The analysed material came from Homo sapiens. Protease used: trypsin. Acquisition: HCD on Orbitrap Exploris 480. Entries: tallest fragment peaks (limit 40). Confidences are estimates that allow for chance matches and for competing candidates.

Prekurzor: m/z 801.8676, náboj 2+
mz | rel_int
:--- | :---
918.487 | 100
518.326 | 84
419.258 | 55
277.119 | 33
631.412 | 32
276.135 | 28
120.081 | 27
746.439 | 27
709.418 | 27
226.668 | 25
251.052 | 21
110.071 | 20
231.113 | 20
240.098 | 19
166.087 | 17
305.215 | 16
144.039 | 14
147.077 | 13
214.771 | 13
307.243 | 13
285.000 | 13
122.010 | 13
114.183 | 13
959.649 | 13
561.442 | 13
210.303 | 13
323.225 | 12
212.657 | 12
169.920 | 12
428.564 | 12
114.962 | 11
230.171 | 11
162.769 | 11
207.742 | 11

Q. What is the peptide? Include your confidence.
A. (tmtpro)-NVIDGDLC(mmts)EQF 90%

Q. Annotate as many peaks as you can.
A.
ion	m/z
F immonium	120.081
y1	166.087
y2-H2O	276.135
y2-NH3	277.119
cleaved tag	305.215
b1	419.258
b2	518.326
b3	631.412
b4	746.439
b6	918.487

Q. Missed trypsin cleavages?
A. No.

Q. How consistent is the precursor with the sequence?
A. A theoretical m/z of 801.8768 puts the error at -11.5 ppm.

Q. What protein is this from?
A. Splicing factor 3B subunit 3 (SF3B3, Q15393), residues 1172 to 1182.